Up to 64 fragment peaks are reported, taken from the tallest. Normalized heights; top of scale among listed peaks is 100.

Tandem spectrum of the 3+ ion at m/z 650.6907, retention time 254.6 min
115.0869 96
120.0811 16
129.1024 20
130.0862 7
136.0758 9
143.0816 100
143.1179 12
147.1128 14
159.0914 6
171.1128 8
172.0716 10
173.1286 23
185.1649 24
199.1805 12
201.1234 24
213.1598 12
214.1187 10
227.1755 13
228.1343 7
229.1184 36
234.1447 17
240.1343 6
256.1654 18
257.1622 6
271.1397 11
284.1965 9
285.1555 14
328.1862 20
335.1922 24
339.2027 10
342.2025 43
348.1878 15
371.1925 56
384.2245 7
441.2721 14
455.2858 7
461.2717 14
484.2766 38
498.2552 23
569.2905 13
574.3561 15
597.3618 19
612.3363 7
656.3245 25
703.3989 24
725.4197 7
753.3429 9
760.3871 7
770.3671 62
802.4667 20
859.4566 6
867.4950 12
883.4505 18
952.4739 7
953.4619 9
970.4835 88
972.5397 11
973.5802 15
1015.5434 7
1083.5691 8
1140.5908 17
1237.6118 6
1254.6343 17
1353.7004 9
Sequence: [Carbamyl]-VLDLIVNGISINSAYTSK - 99%
Mods: carbamylation on the N-terminus | Chemical formula: C86H144N22O29 | Monoisotopic mass: 1949.0470 Da | Share of listed intensity explained: 82% | Source protein: Plasma membrane calcium-transporting ATPase 4 (ATP2B4, P23634) | Location: 500-517 | Species: Homo sapiens
Fragment matches: y1 +K 147.1128, y2 +S 234.1447, y3 +T 335.1922, y4 +Y 498.2552, y5 +A 569.2905, y6 +S 656.3245, y7 +N 770.3671, y8 +I 883.4505, y9 +S 970.4835, y10 +I 1083.5691, y11 +G 1140.5908, y12 +N 1254.6343, y13 +V 1353.7004, b1 +[Carbamyl]-V 143.0816, b2 +L 256.1654, b3 +D 371.1925, b4 +L 484.2766, b5 +I 597.3618, b8 +VNG 867.4950, y1-H2O 129.1024, y1-NH3 130.0862, y7-NH3 753.3429, y9-H2O 952.4739, y9-NH3 953.4619, y12-NH3 1237.6118, a1 115.0869, GI-CO internal 143.1179, GI internal 171.1128, NG internal 172.0716, IS-CO internal 173.1286, IV-CO internal 185.1649, LI-CO internal 199.1805, IS internal 201.1234, IV internal 213.1598, VN internal 214.1187, LI internal 227.1755, IN internal 228.1343, LD internal 229.1184, VNG internal 271.1397, NGI internal 285.1555, LDL internal 342.2025, IVNG internal 384.2245, DLIV internal 441.2721, LDLI internal 455.2858, imm. Y 136.0758

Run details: Sampled organism(s): Homo sapiens. Conditions of this sample: material: cell line; strain: KURAMOCHI. Protease used: trypsin. Fragmentation used: HCD.